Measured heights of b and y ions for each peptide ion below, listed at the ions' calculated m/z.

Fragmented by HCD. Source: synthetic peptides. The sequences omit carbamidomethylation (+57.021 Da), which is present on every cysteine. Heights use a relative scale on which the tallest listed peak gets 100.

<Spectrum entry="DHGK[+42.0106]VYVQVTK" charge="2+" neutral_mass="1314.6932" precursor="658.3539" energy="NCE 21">
<mz_values>147.11 248.16 253.09 310.11 347.23 421.21 475.29 480.22 485.24 534.78 574.36 579.29 585.30 600.84 737.42 742.35 836.49 841.42 969.48 1006.59 1063.61 1068.55 1169.59</mz_values>
<intensity_values>10 26 100 10 10 3 14 30 6 6 8 26 10 50 29 10 26 14 12 10 78 16 6</intensity_values>
<ion>"y1" "y2" "b2" "b3" "y3" "b7 2+" "y4" "b4" "b8 2+" "b9 2+" "y5" "b5" "b10 2+" "y10 2+" "y6" "b6" "y7" "b7" "b8" "y8" "y9" "b9" "b10"</ion>
</Spectrum>

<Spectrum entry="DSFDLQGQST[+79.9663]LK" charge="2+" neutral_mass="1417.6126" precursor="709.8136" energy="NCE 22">
<mz_values>147.11 203.07 260.20 350.13 441.21 465.16 528.24 578.25 608.78 656.30 706.30 713.32 763.33 841.38 891.38 954.47 1069.49 1216.56 1272.51</mz_values>
<intensity_values>15 11 6 8 11 46 18 39 46 5 21 100 6 30 9 36 50 6 4</intensity_values>
<ion>"y1" "b2" "y2" "b3" "y3" "b4" "y4" "b5" "y10 2+" "y5" "b6" "y6" "b7" "y7" "b8" "y8" "y9" "y10" "b11"</ion>
</Spectrum>

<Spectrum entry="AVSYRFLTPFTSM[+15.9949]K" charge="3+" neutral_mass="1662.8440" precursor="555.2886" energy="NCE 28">
<mz_values>147.11 171.11 258.14 294.15 363.68 381.18 414.20 419.23 469.76 482.23 577.31 629.30 703.86 724.38 726.35 747.38 796.91 827.40 837.46 938.51</mz_values>
<intensity_values>2 27 2 3 57 5 6 2 3 12 2 9 5 7 41 100 3 5 8 16</intensity_values>
<ion>"y1" "b2" "b3" "y2" "y6 2+" "y3" "y7 2+" "b7 2+" "b8 2+" "y4" "b5" "y5" "y11 2+" "b6" "y6" "y12 2+" "y13 2+" "y7" "b7" "b8"</ion>
</Spectrum>

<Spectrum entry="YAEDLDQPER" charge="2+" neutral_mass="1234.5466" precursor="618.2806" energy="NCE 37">
<mz_values>175.12 235.11 304.16 364.15 401.21 479.18 529.27 644.30 757.38 872.41 1001.45 1072.49</mz_values>
<intensity_values>33 54 4 5 57 7 100 39 44 44 52 31</intensity_values>
<ion>"y1" "b2" "y2" "b3" "y3" "b4" "y4" "y5" "y6" "y7" "y8" "y9"</ion>
</Spectrum>

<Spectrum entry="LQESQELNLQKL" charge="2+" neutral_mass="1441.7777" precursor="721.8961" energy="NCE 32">
<mz_values>132.10 242.15 260.20 371.19 388.26 458.22 501.34 615.38 656.35 665.35 715.33 728.47 828.41 857.51 942.45 985.57 1055.54 1072.60 1201.64 1329.70</mz_values>
<intensity_values>1 100 50 22 15 10 18 30 14 2 8 19 4 18 7 9 8 36 61 2</intensity_values>
<ion>"y1" "b2" "y2" "b3" "y3" "b4" "y4" "y5" "b11 2+" "y11 2+" "b6" "y6" "b7" "y7" "b8" "y8" "b9" "y9" "y10" "y11"</ion>
</Spectrum>

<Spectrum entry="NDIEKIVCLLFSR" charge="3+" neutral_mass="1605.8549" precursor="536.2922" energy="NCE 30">
<mz_values>175.12 230.08 261.66 262.15 343.16 398.21 409.22 472.20 486.74 522.30 568.34 632.86 635.39 689.40 713.38 746.91 795.42 812.45 894.49 972.48 1007.57</mz_values>
<intensity_values>10 41 5 20 10 16 100 6 6 80 28 38 60 38 11 19 68 7 47 11 30</intensity_values>
<ion>"y1" "b2" "y4 2+" "y2" "b3" "y6 2+" "y3" "b4" "b8 2+" "y4" "y9 2+" "y10 2+" "y5" "y11 2+" "b6" "y12 2+" "y6" "b7" "y7" "b8" "y8"</ion>
</Spectrum>

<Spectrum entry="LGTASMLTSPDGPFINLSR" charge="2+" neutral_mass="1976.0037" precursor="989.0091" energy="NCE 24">
<mz_values>175.12 262.15 375.24 489.28 561.27 674.35 774.40 775.40 846.48 862.43 903.50 1074.51 1115.58 1202.62 1303.66 1416.75 1547.79 1634.82</mz_values>
<intensity_values>4 7 4 13 12 7 6 4 5 6 21 5 100 57 66 31 11 7</intensity_values>
<ion>"y1" "y2" "y3" "y4" "b6" "b7" "y14 2+" "b8" "y7" "b9" "y8" "b11" "y10" "y11" "y12" "y13" "y14" "y15"</ion>
</Spectrum>

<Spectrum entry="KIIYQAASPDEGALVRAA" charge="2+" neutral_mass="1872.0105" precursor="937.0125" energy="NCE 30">
<mz_values>242.19 317.19 355.27 416.26 518.33 529.35 600.38 646.39 657.40 678.35 717.43 786.45 788.47 856.97 875.50 892.49 901.47 998.53 1085.56 1087.58 1156.60 1227.63 1355.69 1518.75 1631.84</mz_values>
<intensity_values>18 8 40 8 20 8 4 18 26 2 20 56 26 8 28 10 10 100 82 6 80 86 38 18 2</intensity_values>
<ion>"b2" "y3" "b3" "y4" "b4" "y5" "y6" "b5" "y7" "y14 2+" "b6" "y8" "b7" "b16 2+" "b8" "b17 2+" "y9" "y10" "y11" "b10" "y12" "y13" "y14" "y15" "y16"</ion>
</Spectrum>

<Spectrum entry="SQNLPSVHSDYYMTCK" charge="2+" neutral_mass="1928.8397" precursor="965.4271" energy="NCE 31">
<mz_values>147.11 216.10 307.14 330.14 408.19 443.22 539.23 702.29 744.32 800.86 865.36 980.39 1067.42 1204.48 1303.54 1390.58 1487.63</mz_values>
<intensity_values>4 100 22 84 27 22 12 5 36 4 12 4 23 24 3 6 40</intensity_values>
<ion>"y1" "b2" "y2" "b3" "y3" "b4" "y4" "y5" "y12 2+" "y13 2+" "y6" "y7" "y8" "y9" "y10" "y11" "y12"</ion>
</Spectrum>

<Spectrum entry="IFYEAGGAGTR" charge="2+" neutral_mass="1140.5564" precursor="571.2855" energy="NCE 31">
<mz_values>175.12 261.16 333.19 404.23 424.22 441.21 461.25 518.27 553.27 589.31 718.35 881.41 1028.48</mz_values>
<intensity_values>2 36 4 2 5 3 7 40 2 60 46 100 18</intensity_values>
<ion>"y1" "b2" "y3" "y4" "b3" "y9 2+" "y5" "y6" "b4" "y7" "y8" "y9" "y10"</ion>
</Spectrum>